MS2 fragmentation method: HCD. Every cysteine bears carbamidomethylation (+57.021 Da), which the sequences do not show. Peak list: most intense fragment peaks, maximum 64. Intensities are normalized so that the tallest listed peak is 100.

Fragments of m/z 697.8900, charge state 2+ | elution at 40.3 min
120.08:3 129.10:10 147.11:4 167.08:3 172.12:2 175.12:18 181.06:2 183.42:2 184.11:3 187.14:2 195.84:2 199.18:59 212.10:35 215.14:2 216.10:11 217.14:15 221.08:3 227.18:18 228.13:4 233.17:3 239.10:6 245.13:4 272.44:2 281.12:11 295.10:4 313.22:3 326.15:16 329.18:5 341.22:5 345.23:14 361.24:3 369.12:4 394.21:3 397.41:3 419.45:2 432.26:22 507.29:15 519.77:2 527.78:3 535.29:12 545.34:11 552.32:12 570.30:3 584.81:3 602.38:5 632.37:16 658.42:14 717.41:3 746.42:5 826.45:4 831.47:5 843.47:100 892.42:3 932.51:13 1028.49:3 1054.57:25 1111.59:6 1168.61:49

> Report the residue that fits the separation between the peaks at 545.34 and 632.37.
The gap amounts to 87.03; the matching residue is serine (S) at residue mass 87.03.

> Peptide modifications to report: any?
No, none.

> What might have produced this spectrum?
LIGGPNPNSLSGIR (0.99)

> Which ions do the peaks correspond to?
175.12 -> y1; 345.23 -> y3; 432.26 -> y4; 545.34 -> y5; 632.37 -> y6; 746.42 -> y7; 843.47 -> y8; 1054.57 -> y10; 527.78 -> y10++; 1111.59 -> y11; 1168.61 -> y12; 584.81 -> y12++; 227.18 -> b2; 341.22 -> b4; 552.32 -> b6; 826.45 -> y8-NH3; 535.29 -> b6-NH3; 199.18 -> a2; 313.22 -> a4; 184.11 -> int. PN-CO; 212.10 -> int. PN; 228.13 -> int. IGG; 326.15 -> int. NPN